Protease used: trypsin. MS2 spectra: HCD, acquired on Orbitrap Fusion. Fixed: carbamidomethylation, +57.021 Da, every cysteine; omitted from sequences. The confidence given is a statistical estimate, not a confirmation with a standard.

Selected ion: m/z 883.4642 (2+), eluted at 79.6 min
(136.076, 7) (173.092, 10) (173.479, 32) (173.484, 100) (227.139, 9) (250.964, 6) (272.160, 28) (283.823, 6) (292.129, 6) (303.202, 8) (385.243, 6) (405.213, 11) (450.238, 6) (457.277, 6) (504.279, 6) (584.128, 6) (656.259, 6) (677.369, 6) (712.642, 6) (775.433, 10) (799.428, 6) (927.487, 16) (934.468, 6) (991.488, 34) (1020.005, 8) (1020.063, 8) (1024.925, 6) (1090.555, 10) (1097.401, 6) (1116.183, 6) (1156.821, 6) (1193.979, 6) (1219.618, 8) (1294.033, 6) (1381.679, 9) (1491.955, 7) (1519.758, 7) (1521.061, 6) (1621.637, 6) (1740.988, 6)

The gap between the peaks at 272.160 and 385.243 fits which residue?
The two peaks differ by 113.083; this matches leucine or isoleucine (L/I), residue mass 113.084.

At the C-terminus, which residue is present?
Lysine [K].

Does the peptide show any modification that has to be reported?
Yes, namely oxidation on M14.

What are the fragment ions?
303.202 is y3 +GVK; 450.238 is y4 +M[Oxidation]; 934.468 is y9; 991.488 is y10 +G; 1090.555 is y11 +V; 1381.679 is y13 +YQ; 173.092 is b2 +TA; 272.160 is b3 +V; 385.243 is b4 +L; 775.433 is b7 +YQV; 457.277 is y5-CH4SO; 799.428 is y8-CH4SO; 927.487 is y10-CH4SO; 405.213 is LYQ internal; 504.279 is VLYQ internal; 136.076 is imm. Y

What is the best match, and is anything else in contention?
1) TAVLYQVGAQDVAM[Oxidation]GVK [very high, 99%]

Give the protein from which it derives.
Coenzyme Q-binding protein COQ10 START domain-containing protein (CHLRE_02g107750v5, A0A2K3E2R1), residues 101 to 117.